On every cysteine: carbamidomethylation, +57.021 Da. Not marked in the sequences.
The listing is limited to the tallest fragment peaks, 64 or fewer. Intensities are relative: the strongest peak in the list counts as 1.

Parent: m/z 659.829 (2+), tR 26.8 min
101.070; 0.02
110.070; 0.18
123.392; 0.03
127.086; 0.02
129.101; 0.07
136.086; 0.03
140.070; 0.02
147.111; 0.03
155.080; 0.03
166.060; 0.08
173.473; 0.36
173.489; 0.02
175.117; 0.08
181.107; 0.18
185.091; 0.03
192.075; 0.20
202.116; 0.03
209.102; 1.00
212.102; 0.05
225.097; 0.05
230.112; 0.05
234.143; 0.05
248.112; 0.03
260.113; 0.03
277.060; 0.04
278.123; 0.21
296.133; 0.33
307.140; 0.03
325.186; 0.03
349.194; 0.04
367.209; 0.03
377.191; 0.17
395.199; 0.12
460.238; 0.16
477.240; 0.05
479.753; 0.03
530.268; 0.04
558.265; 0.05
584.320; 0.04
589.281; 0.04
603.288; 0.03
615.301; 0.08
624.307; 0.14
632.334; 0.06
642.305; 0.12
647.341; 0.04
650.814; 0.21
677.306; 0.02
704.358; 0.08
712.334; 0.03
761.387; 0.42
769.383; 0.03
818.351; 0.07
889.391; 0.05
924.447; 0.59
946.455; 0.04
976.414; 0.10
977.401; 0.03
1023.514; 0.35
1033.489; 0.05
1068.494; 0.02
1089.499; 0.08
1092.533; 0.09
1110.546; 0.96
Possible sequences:
- AHSVYGGGLGGSTR, very high, 99%
Formula: C55H87N19O19 | Theoretical neutral mass: 1317.6426 Da | Bond coverage: 9 of 13
Peak labels: 175.12 = y1+ | 477.24 = y5+ | 647.34 = y7+ | 704.36 = y8+ | 761.39 = y9+ | 924.45 = y10+ | 1023.51 = y11+ | 1110.55 = y12+ | 624.31 = y13++ | 209.10 = b2+ | 296.13 = b3+ | 395.20 = b4+ | 558.27 = b5+ | 1092.53 = y12-H2O+ | 615.30 = y13-H2O++ | 278.12 = b3-H2O+ | 377.19 = b4-H2O+ | 181.11 = a2+ | 367.21 = a4+ | 530.27 = a5+ | 650.81 = precursor-H2O++ | 225.10 = internal HS | 110.07 = imm H

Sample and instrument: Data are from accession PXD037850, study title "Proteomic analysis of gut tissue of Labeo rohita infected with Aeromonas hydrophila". Organism(s): Labeo rohita. Sample details: material: intestine tissue; treatment: vehicle (PBS injection); time: 48 hours post infection. Digestion of the proteins employed trypsin. Instrument: Orbitrap Fusion; fragmentation: HCD.